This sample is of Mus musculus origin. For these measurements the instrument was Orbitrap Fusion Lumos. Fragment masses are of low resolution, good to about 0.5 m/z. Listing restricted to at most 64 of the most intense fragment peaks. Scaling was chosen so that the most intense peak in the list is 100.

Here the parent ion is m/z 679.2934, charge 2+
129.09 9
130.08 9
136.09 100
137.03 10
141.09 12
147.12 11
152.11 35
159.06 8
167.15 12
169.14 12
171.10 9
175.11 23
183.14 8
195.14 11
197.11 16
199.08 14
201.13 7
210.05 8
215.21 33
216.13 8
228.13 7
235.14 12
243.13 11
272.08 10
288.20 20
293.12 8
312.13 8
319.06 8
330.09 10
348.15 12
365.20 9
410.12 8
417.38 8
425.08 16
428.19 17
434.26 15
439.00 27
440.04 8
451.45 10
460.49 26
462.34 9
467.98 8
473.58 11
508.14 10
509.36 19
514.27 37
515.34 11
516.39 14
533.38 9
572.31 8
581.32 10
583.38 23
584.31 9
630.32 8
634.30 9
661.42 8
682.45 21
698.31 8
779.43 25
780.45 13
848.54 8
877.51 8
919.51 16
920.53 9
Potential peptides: {"ELAS[+79.9663]PVS[+79.9663]PELR": "secure, 99%"}
PTMs: phosphorylation on S4 and phosphorylation on S7; Formula: C52H90N14O24P2; Monoisotopic mass: 1356.5728 Da; Precursor error: -0.4 ppm; Share of listed intensity explained: 25%; Bond coverage: 6 of 10; Species: Mus musculus; Residues the ladder does not order: E1-L2, A3-S4, P5-S7
Peak labels:
* 175.11 = y1
* 215.21 = a2
* 243.13 = b2
* 288.20 = y2
* 417.38 = y3
* 514.27 = y4
* 515.34 = y4 isotope
* 583.38 = y5-H3PO4
* 584.31 = y5-H3PO4 isotope
* 682.45 = y6-H3PO4
* 779.43 = y7-H3PO4
* 877.51 = y7